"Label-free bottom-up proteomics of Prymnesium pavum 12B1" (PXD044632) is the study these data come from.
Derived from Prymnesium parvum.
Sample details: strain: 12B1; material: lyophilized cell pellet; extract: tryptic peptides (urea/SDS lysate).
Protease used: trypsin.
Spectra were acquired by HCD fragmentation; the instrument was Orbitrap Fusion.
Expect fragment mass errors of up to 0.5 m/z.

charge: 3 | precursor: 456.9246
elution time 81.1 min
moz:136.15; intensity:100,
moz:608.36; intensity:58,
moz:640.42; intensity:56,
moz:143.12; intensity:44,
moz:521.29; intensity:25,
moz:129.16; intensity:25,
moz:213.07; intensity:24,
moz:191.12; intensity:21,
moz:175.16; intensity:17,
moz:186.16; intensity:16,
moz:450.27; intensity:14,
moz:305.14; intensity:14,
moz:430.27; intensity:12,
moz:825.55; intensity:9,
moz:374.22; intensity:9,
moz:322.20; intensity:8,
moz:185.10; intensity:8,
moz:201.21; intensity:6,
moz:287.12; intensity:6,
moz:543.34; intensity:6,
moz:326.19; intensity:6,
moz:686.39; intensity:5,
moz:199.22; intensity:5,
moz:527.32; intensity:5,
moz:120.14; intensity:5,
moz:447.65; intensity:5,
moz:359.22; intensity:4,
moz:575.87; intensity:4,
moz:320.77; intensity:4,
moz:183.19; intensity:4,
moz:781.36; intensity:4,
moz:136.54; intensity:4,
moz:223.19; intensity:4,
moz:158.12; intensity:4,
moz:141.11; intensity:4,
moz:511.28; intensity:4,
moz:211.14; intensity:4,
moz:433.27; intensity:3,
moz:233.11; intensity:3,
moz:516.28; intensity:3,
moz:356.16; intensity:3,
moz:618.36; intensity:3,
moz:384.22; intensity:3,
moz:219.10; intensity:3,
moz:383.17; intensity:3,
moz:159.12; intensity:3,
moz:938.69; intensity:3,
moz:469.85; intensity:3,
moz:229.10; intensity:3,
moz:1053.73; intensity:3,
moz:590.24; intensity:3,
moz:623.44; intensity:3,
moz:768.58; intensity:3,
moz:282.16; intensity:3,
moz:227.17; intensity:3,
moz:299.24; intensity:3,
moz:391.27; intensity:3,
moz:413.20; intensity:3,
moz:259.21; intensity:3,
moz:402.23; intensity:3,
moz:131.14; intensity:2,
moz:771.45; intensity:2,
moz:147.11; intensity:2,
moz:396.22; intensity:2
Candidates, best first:
1) SMPDLGKPLAALR	secure
PTMs: none
Calculated monoisotopic mass: 1367.7595 Da
Explained intensity: 26%
Backbone bonds with an ion: 10 of 12
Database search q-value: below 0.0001
Observed mass: 1367.752 Da
Residues whose order the peaks leave open: S1-M2, A11-L12
Peaks accounted for:
| m/z | ion |
|---|---|
| 640.42 | y6 |
| 191.12 | a2 |
| 175.16 | y1 |
| 430.27 | y4 |
| 825.55 | y8 |
| 543.34 | y5 |
| 527.32 | y10++ |
| 359.22 | y3 |
| 575.87 | y11++ |
| 320.77 | y6++ |
| 158.12 | y1-NH3 |
| 516.28 | a5 |
| 219.10 | b2 |
| 938.69 | y9 |
| 469.85 | y9++ |
| 1053.73 | y10 |
| 623.44 | y6-NH3 |
| 768.58 | y7 |